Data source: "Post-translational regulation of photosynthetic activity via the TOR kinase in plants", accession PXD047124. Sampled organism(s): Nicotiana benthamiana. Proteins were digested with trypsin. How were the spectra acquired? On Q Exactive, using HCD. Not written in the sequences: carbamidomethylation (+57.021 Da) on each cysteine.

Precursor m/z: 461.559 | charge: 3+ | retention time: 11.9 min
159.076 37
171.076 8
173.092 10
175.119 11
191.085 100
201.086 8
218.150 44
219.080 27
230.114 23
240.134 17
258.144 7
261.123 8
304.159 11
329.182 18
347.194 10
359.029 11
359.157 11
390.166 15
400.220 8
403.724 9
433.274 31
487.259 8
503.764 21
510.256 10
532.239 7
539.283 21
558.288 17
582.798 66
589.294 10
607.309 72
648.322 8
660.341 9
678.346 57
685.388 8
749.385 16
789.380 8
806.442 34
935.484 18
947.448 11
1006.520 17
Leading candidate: SMSAAEKAPYEAK
Probability correct: 99%
Calculated mass: 1381.6548 Da
Explained intensity: 84%
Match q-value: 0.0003
Residues the ladder does not order: A12-K13
Marked peaks:
159.076 37 int. SA
171.076 8 ?
173.092 10 int. AE-CO
175.119 11 ?
191.085 100 a2
201.086 8 int. AE
218.150 44 y2
219.080 27 b2
230.114 23 int. SAA
240.134 17 int. EK-H2O
258.144 7 int. EK
261.123 8 int. PY
304.159 11 y5²⁺
329.182 18 y3-H2O
347.194 10 y3
359.029 11 ?
359.157 11 int. SAAE
390.166 15 int. PYE
400.220 8 int. AAEK
403.724 9 y7²⁺
433.274 31 ?
487.259 8 ?
503.764 21 y9²⁺
510.256 10 y4
532.239 7 ?
539.283 21 y10²⁺
558.288 17 ?
582.798 66 y11²⁺
589.294 10 y5-H2O
607.309 72 y5
648.322 8 y12²⁺
660.341 9 y6-H2O
678.346 57 y6
685.388 8 ?
749.385 16 ?
789.380 8 ?
806.442 34 y7
935.484 18 y8
947.448 11 ?
1006.520 17 y9